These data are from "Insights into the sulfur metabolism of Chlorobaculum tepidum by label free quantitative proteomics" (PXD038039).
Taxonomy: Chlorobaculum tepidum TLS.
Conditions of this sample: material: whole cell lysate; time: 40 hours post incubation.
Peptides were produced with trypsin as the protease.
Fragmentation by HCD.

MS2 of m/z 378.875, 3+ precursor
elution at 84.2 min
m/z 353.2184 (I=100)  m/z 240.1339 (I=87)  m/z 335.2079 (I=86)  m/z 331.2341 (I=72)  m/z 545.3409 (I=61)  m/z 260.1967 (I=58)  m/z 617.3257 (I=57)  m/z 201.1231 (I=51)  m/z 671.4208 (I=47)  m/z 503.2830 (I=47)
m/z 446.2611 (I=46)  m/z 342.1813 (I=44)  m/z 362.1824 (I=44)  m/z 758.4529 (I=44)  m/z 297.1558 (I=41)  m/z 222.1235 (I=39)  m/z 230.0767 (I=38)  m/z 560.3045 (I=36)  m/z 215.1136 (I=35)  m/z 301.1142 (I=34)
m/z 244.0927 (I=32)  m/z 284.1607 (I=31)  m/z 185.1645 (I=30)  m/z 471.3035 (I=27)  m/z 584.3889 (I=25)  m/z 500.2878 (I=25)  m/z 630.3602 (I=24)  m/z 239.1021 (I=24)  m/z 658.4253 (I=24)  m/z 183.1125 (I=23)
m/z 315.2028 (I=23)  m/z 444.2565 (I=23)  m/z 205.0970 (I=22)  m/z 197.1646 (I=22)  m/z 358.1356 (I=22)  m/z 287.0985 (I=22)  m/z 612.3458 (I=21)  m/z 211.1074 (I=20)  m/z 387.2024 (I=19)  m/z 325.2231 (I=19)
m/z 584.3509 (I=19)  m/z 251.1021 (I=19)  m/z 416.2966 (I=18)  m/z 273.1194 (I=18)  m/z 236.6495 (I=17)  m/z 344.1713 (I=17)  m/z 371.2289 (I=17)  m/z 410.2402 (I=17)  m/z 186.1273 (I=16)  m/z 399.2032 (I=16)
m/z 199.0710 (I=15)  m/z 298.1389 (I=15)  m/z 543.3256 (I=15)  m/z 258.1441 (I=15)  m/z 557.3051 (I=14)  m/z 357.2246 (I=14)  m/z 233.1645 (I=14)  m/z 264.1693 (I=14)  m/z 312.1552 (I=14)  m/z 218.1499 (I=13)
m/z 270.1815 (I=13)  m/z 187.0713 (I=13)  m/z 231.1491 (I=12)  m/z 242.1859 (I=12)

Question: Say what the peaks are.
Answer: internal GGD (230.0767) | b_2-H2O (240.1339) | y_2-H2O (242.1859) | internal GDA (244.0927) | b_2 (258.1441) | y_2 (260.1967) | internal GGGD (287.0985) | internal GGDA (301.1142) | y_3 (331.2341) | b_3-H2O (353.2184) | b_3 (371.2289) | y_4 (446.2611) | b_4-H2O (500.2878) | y_5 (503.2830) | b_5-H2O (557.3051) | y_6 (560.3045) | y_7 (617.3257)

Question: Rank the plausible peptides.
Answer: EKLFGGGDALK
ID confidence: confident
Looks chimeric with: M[Oxidation]DLSSLRPAK (3+), giving y_2 (218.1499) | y_3 (315.2028) | y_4 (471.3035) | y_5 (584.3889) | y_6 (671.4208) | y_7 (758.4529)